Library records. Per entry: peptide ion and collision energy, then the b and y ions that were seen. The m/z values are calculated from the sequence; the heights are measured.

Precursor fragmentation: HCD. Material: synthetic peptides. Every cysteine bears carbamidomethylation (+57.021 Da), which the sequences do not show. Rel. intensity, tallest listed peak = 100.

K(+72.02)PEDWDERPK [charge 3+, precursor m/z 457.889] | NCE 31
147.113 <26%> = y1
200.637 <1%> = y3++
244.166 <37%> = y2
265.158 <43%> = y4++
298.176 <10%> = b2
322.672 <5%> = y5++
400.267 <15%> = y3
415.711 <10%> = y6++
427.219 <12%> = b3
473.225 <4%> = y7++
529.309 <46%> = y4
537.746 <13%> = y8++
542.246 <46%> = b4
564.751 <4%> = b8++
586.273 <100%> = y9++
644.336 <56%> = y5
728.325 <6%> = b5
830.416 <18%> = y6
843.352 <12%> = b6
945.442 <20%> = y7
1074.485 <16%> = y8
1128.496 <1%> = b8

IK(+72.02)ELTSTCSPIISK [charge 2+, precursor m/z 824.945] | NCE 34
147.113 <9%> = y1
234.145 <36%> = y2
314.207 <100%> = b2
347.229 <27%> = y3
402.718 <1%> = y7++
443.250 <96%> = b3
460.313 <2%> = y4
556.334 <9%> = b4
557.366 <55%> = y5
644.398 <25%> = y6
657.382 <3%> = b5
1093.556 <4%> = y10

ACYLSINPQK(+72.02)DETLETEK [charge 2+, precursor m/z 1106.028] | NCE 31
147.113 <13%> = y1
276.155 <4%> = y2
377.203 <26%> = y3
506.246 <24%> = y4
508.222 <1%> = b4
619.330 <18%> = y5
681.822 <4%> = b11++
695.341 <24%> = y11++
708.339 <1%> = b6
720.377 <15%> = y6
752.362 <17%> = y12++
822.381 <2%> = b7
849.420 <13%> = y7
919.434 <3%> = b8
964.447 <21%> = y8
990.494 <8%> = y16++
1032.975 <1%> = b17++
1047.493 <8%> = b9
1164.563 <17%> = y9
1292.622 <2%> = y10
1389.674 <100%> = y11
1503.717 <50%> = y12
1616.801 <10%> = y13
1703.833 <22%> = y14
1816.917 <6%> = y15
1979.981 <1%> = y16

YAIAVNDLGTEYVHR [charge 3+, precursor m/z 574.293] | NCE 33
156.593 <1%> = y2++
175.119 <21%> = y1
235.108 <50%> = b2
287.658 <1%> = y4++
312.178 <19%> = y2
348.192 <11%> = b3
402.704 <2%> = y6++
411.246 <11%> = y3
419.229 <6%> = b4
431.214 <3%> = y7++
487.756 <6%> = y8++
518.297 <3%> = b5
545.270 <2%> = y9++
574.310 <27%> = y4
602.291 <8%> = y10++
651.826 <7%> = y11++
687.344 <7%> = y12++
703.352 <18%> = y5
743.886 <2%> = y13++
747.367 <4%> = b7
804.400 <19%> = y6
861.421 <100%> = y7
974.505 <26%> = y8
1089.532 <20%> = y9
1203.575 <31%> = y10
1302.644 <6%> = y11
1373.681 <4%> = y12

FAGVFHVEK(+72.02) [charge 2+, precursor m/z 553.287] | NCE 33
110.071 <41%> = Imm-H
219.113 <50%> = b2
276.134 <38%> = b3
348.177 <19%> = y2
366.190 <10%> = y5++
375.203 <6%> = b4
415.724 <6%> = y6++
444.235 <18%> = y7++
447.245 <28%> = y3
479.753 <21%> = y8++
584.304 <31%> = y4
659.330 <7%> = b6
731.372 <54%> = y5
758.398 <5%> = b7
830.441 <13%> = y6
887.462 <100%> = y7
958.499 <56%> = y8

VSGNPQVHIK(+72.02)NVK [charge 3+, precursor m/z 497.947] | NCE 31
147.113 <56%> = y1
187.108 <30%> = b2
244.129 <3%> = b3
246.181 <11%> = y2
360.224 <7%> = y3
405.745 <2%> = y6++
410.209 <1%> = b8++
560.340 <10%> = y4
567.835 <100%> = y9++
583.283 <4%> = b6
624.857 <5%> = y10++
653.367 <22%> = y11++
673.424 <12%> = y5
682.352 <3%> = b7
696.883 <37%> = y12++
810.483 <31%> = y6
909.552 <20%> = y7
932.495 <1%> = b9
1037.610 <1%> = y8
1134.663 <11%> = y9
1246.654 <2%> = b11

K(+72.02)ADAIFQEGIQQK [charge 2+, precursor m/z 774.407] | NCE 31
147.113 <23%> = y1
272.160 <59%> = b2
275.171 <17%> = y2
387.187 <100%> = b3
403.230 <19%> = y3
458.225 <61%> = b4
489.256 <1%> = y8++
516.314 <7%> = y4
571.309 <15%> = b5
573.336 <37%> = y5
581.317 <6%> = y10++
674.349 <10%> = y12++
702.378 <33%> = y6
718.377 <11%> = b6
830.437 <27%> = y7
846.436 <5%> = b7
975.478 <9%> = b8
977.505 <94%> = y8
1090.589 <30%> = y9
1161.626 <27%> = y10
1273.642 <1%> = b11
1276.653 <34%> = y11
1347.690 <19%> = y12

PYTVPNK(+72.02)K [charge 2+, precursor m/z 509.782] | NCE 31
147.113 <16%> = y1
261.123 <32%> = b2
279.666 <1%> = y4++
347.229 <14%> = y2
362.171 <24%> = b3
461.272 <11%> = y3
558.325 <100%> = y4
657.393 <14%> = y5
672.335 <3%> = b6
758.441 <40%> = y6
921.504 <27%> = y7

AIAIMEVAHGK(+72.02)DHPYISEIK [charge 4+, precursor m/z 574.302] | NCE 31
147.113 <34%> = y1
185.128 <100%> = b2
256.166 <15%> = b3
260.197 <28%> = y2
295.181 <1%> = y5++
369.250 <3%> = b4
425.239 <19%> = y7++
476.271 <4%> = y4
493.769 <2%> = y8++
499.256 <5%> = y12+++
522.935 <6%> = y13+++
589.356 <2%> = y5
598.972 <8%> = y15+++
642.652 <25%> = y16+++
679.851 <7%> = y11++
680.347 <9%> = y17+++
704.026 <24%> = y18+++
723.364 <15%> = b13++
752.419 <1%> = y6
783.899 <19%> = y13++
833.433 <9%> = y14++
849.472 <10%> = y7
897.955 <18%> = y15++
936.497 <14%> = b9
963.475 <31%> = y16++
986.531 <6%> = y8

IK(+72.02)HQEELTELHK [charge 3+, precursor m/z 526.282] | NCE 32
147.113 <15%> = y1
199.132 <1%> = y3++
284.172 <3%> = y2
290.166 <1%> = b4++
314.207 <1%> = b2
354.687 <2%> = b5++
370.719 <1%> = y6++
397.256 <5%> = y3
419.209 <4%> = b6++
451.266 <2%> = b3
475.751 <2%> = b7++
526.275 <100%> = b8++
579.325 <1%> = b4
627.346 <6%> = y5
632.320 <2%> = y10++
708.367 <1%> = b5
732.378 <2%> = y11++
740.430 <3%> = y6
837.410 <3%> = b6
950.494 <1%> = b7
998.515 <1%> = y8
1126.574 <1%> = y9
1180.584 <1%> = b9